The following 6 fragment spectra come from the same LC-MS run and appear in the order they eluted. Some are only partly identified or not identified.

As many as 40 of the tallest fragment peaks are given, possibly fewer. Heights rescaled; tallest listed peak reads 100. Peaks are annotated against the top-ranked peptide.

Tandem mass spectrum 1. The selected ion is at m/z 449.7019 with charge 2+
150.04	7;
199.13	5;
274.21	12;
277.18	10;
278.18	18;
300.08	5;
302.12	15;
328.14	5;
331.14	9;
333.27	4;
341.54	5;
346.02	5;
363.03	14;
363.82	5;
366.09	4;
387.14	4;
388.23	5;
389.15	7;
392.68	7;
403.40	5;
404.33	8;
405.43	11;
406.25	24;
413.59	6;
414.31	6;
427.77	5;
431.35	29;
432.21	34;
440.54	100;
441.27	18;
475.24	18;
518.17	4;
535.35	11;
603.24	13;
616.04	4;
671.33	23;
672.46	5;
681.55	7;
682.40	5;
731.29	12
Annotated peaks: y1 +M at 150.04 | y2 +K at 278.18 | y3 +Q at 406.25 | y4 +E at 535.35 | y3-H2O at 388.23 | y3-NH3 at 389.15 | y4-NH3 at 518.17 | b2-H2O at 199.13 | b3-H2O at 346.02 | b4-H2O at 475.24 | b5-H2O at 603.24 | b6-H2O at 731.29 | precursor-H2O++ at 440.54
Candidates:
1. ESFEQKM (0.99)
PTMs: none; Monoisotopic mass: 897.3902 Da; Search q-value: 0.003; Order not fixed by the main ion series: E1-F3

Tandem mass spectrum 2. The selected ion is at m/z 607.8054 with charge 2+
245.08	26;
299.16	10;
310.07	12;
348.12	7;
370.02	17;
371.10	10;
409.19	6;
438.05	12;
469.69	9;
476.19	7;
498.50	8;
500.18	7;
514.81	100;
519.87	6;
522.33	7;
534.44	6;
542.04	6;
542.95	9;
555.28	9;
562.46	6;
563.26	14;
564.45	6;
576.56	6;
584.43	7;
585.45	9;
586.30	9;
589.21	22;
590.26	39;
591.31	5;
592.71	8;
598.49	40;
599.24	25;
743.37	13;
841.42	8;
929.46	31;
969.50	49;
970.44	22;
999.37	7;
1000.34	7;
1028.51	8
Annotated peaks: y4 at 500.18 | y6 +DQ at 743.37 | y8 +DA at 929.46 | y9 +V at 1028.51 | y9++ at 514.81 | y10-H2O++ at 555.28 | precursor-H2O++ at 598.49
Candidates:
1. SVVDADQEPVR (0.99)
PTMs: none; Monoisotopic mass: 1213.5939 Da; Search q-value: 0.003; Order not fixed by the main ion series: S1-V2, D4-A5, D6-Q7, E8-R11

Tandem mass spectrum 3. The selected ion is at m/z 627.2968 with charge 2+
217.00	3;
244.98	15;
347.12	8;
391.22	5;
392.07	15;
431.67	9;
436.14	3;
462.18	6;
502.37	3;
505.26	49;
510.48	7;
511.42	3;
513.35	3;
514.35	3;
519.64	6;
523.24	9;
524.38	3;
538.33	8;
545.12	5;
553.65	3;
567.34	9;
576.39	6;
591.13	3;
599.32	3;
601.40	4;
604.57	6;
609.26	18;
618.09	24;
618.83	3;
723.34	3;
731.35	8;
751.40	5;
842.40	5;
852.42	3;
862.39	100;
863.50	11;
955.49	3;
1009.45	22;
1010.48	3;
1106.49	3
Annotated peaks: y4 at 436.14 | y5 +S at 523.24 | y8 +PEI at 862.39 | y8++ at 431.67 | y9 +F at 1009.45 | y9++ at 505.26 | b2 +N[Deamidated]E at 244.98 | b3 +F at 392.07 | b6 +PEI at 731.35 | y5 13C at 524.38 | y8 13C at 863.50 | y9 13C at 1010.48
Candidates:
1. N[Deamidated]EFPEISTTSK (0.95)
PTMs: deamidation on N1; Monoisotopic mass: 1252.5823 Da; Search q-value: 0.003; Order not fixed by the main ion series: N1-E2, P4-I6, T8-K11

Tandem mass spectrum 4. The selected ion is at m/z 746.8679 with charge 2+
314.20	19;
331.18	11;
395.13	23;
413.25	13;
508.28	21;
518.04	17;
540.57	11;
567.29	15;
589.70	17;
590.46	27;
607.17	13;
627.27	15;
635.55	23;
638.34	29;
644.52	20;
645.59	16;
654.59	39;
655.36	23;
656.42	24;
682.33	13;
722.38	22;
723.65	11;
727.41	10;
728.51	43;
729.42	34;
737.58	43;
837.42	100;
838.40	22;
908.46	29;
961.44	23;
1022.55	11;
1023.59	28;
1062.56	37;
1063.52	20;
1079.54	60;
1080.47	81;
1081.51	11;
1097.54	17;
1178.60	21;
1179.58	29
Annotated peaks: y3 +TM[Oxidation]K at 395.13 | y4 +L at 508.28 | y6 +DV at 722.38 | y7 +D at 837.42 | y8 +A at 908.46 | y9 +N at 1022.55 | y10 +G at 1079.54 | y10++ at 540.57 | y11 +V at 1178.60 | y12++ +E at 654.59 | b3 +ALE at 314.20 | b4 +V at 413.25 | b11 at 1097.54 | b6-NH3 at 567.29 | b7-NH3 at 638.34 | precursor-H2O++ at 737.58 | y7 13C at 838.40
Candidates:
1. ALEVGNADDVLTM[Oxidation]K with an M+1 precursor (0.80)
2. ALEVGN[Deamidated]ADDVLTM[Oxidation]K (0.10)
The 1 Da shift has two readings: isotope or deamidation.

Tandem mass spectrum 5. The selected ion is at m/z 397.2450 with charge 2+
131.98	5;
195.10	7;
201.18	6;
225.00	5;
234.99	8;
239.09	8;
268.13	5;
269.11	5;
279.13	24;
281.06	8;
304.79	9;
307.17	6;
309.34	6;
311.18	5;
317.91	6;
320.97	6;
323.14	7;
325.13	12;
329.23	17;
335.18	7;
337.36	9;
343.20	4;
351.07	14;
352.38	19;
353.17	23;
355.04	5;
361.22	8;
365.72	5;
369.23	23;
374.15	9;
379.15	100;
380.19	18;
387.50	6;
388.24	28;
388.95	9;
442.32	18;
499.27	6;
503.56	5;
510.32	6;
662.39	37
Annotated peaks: y1 +L at 131.98 | y3 +GY at 352.38 | b3 +KSI at 329.23 | b4 +L at 442.32 | b5 +G at 499.27 | b6 +Y at 662.39 | b3-H2O at 311.18 | precursor-H2O++ at 388.24
Candidates:
1. KSILGYL (0.90)
PTMs: none; Monoisotopic mass: 792.4745 Da; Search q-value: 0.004; Order not fixed by the main ion series: K1-I3

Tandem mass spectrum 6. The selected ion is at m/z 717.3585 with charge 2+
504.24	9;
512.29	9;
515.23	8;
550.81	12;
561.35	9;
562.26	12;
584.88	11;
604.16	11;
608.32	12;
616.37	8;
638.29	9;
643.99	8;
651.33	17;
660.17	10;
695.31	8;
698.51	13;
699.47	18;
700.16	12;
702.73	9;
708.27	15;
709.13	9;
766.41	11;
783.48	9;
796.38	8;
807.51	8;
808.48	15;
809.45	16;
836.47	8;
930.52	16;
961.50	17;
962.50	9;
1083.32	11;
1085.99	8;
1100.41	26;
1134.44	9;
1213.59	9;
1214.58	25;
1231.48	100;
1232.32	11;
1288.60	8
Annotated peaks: y5 at 504.24 | y6 +F at 651.33 | b8 at 783.48 | b9 +F at 930.52 | b11 +VA at 1100.41 | b12 +M at 1231.48 | b8-NH3 at 766.41 | b12-H2O at 1213.59 | b12-NH3 at 1214.58 | precursor-H2O++ at 708.27 | b12 13C at 1232.32
Candidates:
1. VIDGNNGLFVAMPS (0.90)
PTMs: none; Monoisotopic mass: 1432.7021 Da; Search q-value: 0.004; Order not fixed by the main ion series: V1-L8, V10-A11, P13-S14

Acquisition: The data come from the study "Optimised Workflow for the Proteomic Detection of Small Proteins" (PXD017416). Sample details: organism: Bacillus subtilis; strain: 168 trp+; material: cells; extract: Arg-C digest; method: LTQ Orbitrap Elite, CID. Peptides were fragmented with CID. MS2 resolution: low (0.5 m/z tolerance).